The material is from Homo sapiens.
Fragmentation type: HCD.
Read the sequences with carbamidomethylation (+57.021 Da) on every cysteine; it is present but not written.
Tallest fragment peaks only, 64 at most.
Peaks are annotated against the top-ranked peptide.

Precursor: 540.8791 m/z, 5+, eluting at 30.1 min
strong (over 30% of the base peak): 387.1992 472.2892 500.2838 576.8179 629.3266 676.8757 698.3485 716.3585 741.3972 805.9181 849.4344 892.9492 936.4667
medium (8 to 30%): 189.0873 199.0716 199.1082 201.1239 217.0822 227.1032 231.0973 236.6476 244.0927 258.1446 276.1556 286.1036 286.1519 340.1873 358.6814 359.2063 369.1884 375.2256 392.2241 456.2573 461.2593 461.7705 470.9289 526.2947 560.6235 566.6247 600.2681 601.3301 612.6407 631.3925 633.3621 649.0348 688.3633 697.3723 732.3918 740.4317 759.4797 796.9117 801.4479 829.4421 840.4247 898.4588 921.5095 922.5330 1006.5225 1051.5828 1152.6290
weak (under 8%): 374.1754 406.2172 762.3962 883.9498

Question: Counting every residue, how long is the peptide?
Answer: 23 residues in total.

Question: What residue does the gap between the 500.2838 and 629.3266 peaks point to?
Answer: The gap amounts to 129.0428; the matching residue is glutamate (E) at residue mass 129.0426.

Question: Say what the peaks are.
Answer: 276.1556 is y2 +EK; 375.2256 is y3 +V; 759.4797 is y6 +KQK; 922.5330 is y7 +Y; 461.7705 is y7(2+); 1051.5828 is y8 +E; 526.2947 is y8(2+); 1152.6290 is y9 +T; 576.8179 is y9(2+); 633.3621 is y10(2+) +I; 676.8757 is y11(2+) +S; 741.3972 is y12(2+) +E; 805.9181 is y13(2+) +E; 849.4344 is y14(2+) +S; 566.6247 is y14(3+); 892.9492 is y15(2+) +S; 936.4667 is y16(2+) +S; 286.1519 is b2 +RE; 387.1992 is b3 +T; 500.2838 is b4 +I; 629.3266 is b5 +E; 716.3585 is b6 +S; 358.6814 is b6(2+); 829.4421 is b7 +L; 258.1446 is y2-H2O; 732.3918 is y12-H2O(2+); 796.9117 is y13-H2O(2+); 840.4247 is y14-H2O(2+); 883.9498 is y15-H2O(2+); 369.1884 is b3-H2O; 698.3485 is b6-H2O; 406.2172 is b7-H2O(2+); 898.4588 is b8-H2O; 359.2063 is a3; 472.2892 is a4; 601.3301 is a5; 688.3633 is a6; 801.4479 is a7; 189.0873 is int ES-CO; 199.0716 is int ES-H2O; 201.1239 is int SL; 217.0822 is int ES; 231.0973 is int ET

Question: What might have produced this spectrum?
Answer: RETIESLSSSEESITEYKQKVEK, 0.99

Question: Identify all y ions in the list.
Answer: y2, y3, y6, y7, y8, y9, y10, y11, y12, y13, y14, y15 and y16.

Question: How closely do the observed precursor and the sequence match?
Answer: Calc. m/z 540.8773, error +3.3 ppm.